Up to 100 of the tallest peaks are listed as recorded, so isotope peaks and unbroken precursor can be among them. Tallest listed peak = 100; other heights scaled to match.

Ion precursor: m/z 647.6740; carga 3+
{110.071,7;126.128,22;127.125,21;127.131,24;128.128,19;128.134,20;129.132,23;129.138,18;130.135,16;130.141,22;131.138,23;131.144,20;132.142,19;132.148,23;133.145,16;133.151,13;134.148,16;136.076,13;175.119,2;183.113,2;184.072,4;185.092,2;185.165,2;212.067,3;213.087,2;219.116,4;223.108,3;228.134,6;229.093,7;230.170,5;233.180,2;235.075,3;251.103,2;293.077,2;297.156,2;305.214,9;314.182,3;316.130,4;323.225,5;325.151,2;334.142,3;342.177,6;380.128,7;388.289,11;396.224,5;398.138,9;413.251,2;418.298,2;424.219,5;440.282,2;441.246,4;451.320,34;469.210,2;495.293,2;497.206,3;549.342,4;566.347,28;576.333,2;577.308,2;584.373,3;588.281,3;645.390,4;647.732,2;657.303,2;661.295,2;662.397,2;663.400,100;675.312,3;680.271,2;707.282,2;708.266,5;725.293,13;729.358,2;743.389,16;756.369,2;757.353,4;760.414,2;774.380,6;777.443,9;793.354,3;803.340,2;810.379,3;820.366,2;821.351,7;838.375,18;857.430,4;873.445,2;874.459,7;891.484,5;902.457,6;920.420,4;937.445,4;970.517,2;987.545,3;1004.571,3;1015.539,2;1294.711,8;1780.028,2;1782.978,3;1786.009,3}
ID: YSM[Oxidation]VGGNLVINNPDK[TMTpro]
Probability: 99%
PTMs: oxidation on M3 and a TMTpro tag on K15 | Mass error: +0.2 ppm | Intensity explained: 80% | Precursor neutral mass: 1940.000 Da
Annotation: y1 = 451.320; y2 = 566.347; y3 = 663.400; y4 = 777.443; y5 = 891.484; y6 = 1004.571; b2 = 251.103; b3 = 398.138; b4 = 497.206; b7 = 725.293; b8 = 838.375; b9 = 937.445; y3-H2O = 645.390; y4-NH3 = 760.414; y5-NH3 = 874.459; y6-NH3 = 987.545; b3-CH4SO = 334.142; b3-H2O = 380.128; b7-CH4SO = 661.295; b7-H2O = 707.282; b7-NH3 = 708.266; b8-CH4SO = 774.380; b8-H2O = 820.366; b8-NH3 = 821.351; b9-CH4SO = 873.445; b9-NH3 = 920.420; a2 = 223.108; a4 = 469.210; a8 = 810.379; int(PD-CO) = 185.092; int(PD) = 213.087; int(NL) = 228.134; int(NN) = 229.093; int(SM[Oxidation]) = 235.075; int(INN) = 342.177; int(VINN) = 441.246; imm(Y) = 136.076; whole tag = 305.214; tag reporter = 126.128; tag reporter = 127.125; tag reporter = 127.131; tag reporter = 128.128; tag reporter = 128.134; tag reporter = 129.132; tag reporter = 129.138; tag reporter = 130.135; tag reporter = 130.141; tag reporter = 131.138; tag reporter = 131.144; tag reporter = 132.142; tag reporter = 132.148; tag reporter = 133.145; tag reporter = 133.151; tag reporter = 134.148

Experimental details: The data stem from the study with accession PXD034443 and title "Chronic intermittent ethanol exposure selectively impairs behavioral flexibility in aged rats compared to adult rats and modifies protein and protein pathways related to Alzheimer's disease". The sample under study is from Rattus norvegicus. Conditions of this sample: material: hippocampus; time: young adult (8 weeks old at start); tmt mix: ethanol gavage and water gavage rats; fraction: 20. Cleavage enzyme: trypsin. The measurements were made on Q Exactive HF.